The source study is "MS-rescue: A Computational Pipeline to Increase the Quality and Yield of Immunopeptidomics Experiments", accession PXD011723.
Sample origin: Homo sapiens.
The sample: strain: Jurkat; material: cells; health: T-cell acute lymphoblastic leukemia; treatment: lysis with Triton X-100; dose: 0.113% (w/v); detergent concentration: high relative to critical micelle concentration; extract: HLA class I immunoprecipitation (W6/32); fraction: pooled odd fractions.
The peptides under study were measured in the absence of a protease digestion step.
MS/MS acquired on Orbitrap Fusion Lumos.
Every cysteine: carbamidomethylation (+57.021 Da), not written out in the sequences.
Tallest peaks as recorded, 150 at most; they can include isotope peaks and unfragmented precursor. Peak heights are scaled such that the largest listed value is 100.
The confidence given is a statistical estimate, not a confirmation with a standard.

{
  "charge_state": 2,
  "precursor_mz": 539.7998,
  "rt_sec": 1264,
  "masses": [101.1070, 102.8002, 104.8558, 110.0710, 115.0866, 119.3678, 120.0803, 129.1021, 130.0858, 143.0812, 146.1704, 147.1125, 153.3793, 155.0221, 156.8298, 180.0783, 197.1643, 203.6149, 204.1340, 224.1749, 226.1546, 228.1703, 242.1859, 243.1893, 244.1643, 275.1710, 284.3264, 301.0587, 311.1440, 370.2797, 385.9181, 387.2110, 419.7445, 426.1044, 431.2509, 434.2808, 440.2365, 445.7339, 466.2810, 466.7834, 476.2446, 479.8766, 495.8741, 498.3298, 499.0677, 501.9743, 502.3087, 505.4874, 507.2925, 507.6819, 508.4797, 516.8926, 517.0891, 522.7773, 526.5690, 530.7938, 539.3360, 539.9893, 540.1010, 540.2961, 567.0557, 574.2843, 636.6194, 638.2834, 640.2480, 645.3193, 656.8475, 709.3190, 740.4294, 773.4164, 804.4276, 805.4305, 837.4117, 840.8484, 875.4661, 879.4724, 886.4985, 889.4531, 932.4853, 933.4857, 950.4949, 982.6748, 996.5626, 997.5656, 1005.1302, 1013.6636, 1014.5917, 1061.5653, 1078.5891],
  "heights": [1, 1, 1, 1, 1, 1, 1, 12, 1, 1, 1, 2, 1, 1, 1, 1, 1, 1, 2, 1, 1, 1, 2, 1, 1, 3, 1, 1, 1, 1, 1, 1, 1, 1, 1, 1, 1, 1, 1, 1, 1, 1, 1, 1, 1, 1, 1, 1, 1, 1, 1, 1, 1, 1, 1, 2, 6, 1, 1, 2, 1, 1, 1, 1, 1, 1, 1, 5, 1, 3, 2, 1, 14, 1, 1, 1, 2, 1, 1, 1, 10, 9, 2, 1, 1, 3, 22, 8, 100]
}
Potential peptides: {"KLKATM(ox)DAGK": 0.99}
Theoretical neutral mass: 1077.5852 Da
Mass error: -0.2 ppm
Explained intensity: 69%
Backbone bonds with an ion: 7 of 9
Protein's organism: Homo sapiens
Residues whose order the peaks leave open: T5-D7
Fragment annotation:
m/z 101.1070: a1
m/z 129.1021: y1-H2O
m/z 130.0858: y1-NH3
m/z 147.1125: y1
m/z 204.1340: y2
m/z 224.1749: b2-H2O
m/z 242.1859: b2
m/z 243.1893: b2 isotope
m/z 275.1710: y3
m/z 370.2797: b3
m/z 530.7938: precursor-H2O^2
m/z 574.2843: y6-CH4SO
m/z 638.2834: y6
m/z 645.3193: y7-CH4SO
m/z 709.3190: y7
m/z 740.4294: b7-CH4SO
m/z 773.4164: y8-CH4SO
m/z 804.4276: b7
m/z 805.4305: b7 isotope
m/z 837.4117: y8
m/z 875.4661: b8
m/z 886.4985: y9-CH4SO
m/z 932.4853: b9
m/z 933.4857: b9 isotope
m/z 950.4949: y9
m/z 1078.5891: precursor